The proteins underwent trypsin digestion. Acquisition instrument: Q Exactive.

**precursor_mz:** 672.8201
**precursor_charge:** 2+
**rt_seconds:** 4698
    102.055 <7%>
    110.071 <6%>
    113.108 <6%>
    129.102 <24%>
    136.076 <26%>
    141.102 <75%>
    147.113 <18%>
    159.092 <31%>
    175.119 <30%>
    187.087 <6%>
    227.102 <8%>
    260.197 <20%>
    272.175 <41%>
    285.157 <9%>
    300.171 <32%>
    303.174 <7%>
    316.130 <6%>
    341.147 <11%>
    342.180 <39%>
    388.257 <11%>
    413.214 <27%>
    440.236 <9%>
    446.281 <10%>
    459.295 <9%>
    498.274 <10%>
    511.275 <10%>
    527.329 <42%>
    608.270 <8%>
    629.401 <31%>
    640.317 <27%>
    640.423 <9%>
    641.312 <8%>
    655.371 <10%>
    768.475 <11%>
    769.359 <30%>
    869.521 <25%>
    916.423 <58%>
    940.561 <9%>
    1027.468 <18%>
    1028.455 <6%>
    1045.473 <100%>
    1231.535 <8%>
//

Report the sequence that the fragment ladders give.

Precursor neutral mass is 1343.626 Da (m/z 672.8201, charge state 2+).

The y-ion series, read from the C-terminus, with a start of 19.018 (water plus a proton):
y1 175.119: +156.101 = R
y2 303.174: +128.055 = Q
y3 440.236: +137.062 = H
y4 511.275: +71.039 = A
y5 640.317: +129.042 = E
y6 769.359: +129.042 = E
y7 916.423: +147.064 = F
y8 1045.473: +129.050 = E
Mass difference, last y ion to MH+: 299.16 = a gap that could be L/I + W

What the steps support is {299.16}EFEEAHQR; they leave the rest open.

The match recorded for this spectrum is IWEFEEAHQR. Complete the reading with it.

The gap of 299.16 is IW, calculated 299.163.
The whole peptide comes to 1343.626 Da, against 1343.626 measured.

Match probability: 99%
Marked peaks: 102.055 -> imm E; 110.071 -> imm H; 159.092 -> imm W; 175.119 -> y(1); 272.175 -> a(2); 300.171 -> b(2); 303.174 -> y(2); 316.130 -> WE internal; 440.236 -> y(3); 511.275 -> y(4); 640.317 -> y(5); 769.359 -> y(6); 916.423 -> y(7); 1027.468 -> y(8)-H2O; 1028.455 -> y(8)-NH3; 1045.473 -> y(8)